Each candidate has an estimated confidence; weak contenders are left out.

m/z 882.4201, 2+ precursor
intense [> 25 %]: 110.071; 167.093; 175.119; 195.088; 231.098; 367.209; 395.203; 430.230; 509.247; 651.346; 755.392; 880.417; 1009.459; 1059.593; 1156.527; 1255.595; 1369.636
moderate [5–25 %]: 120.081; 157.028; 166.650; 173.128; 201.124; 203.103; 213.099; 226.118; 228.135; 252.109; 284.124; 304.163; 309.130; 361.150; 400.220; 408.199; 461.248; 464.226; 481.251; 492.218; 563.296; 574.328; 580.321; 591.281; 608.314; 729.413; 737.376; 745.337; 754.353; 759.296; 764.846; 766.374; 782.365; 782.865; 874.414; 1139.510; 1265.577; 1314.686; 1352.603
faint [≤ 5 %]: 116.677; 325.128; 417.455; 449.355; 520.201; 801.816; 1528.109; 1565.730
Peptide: SLGHNVFENDSFLQ(deam)R (0.99)
PTMs: deamidation on Q14
Chemical formula: C77H114N22O26
Calculated mass: 1762.8275 Da
Share of listed intensity explained: 71%
Cleavages seen: 10 of 14
Measured neutral mass: 1762.826 Da
Assignments:
  110.071 imm(H)
  120.081 imm(F)
  167.093 internal GH-CO
  173.128 a2
  175.119 y1
  195.088 internal GH
  201.124 b2
  252.109 internal HN
  304.163 y2
  309.130 internal GHN
  367.209 a4
  395.203 b4
  400.220 y3-NH3
  408.199 internal GHNV
  481.251 a5
  492.218 b5-NH3
  509.247 b5
  580.321 a6
  608.314 b6
  651.346 y5
  737.376 b7-H2O
  745.337 y12-NH3++
  766.374 y6
  782.365 y13++
  782.865 y13++ isotope
  880.417 y7
  1009.459 y8
  1139.510 y9-NH3
  1156.527 y9
  1255.595 y10
  1352.603 y11-NH3
  1369.636 y11

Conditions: The material is from Homo sapiens. The technique used to fragment the peptides was HCD.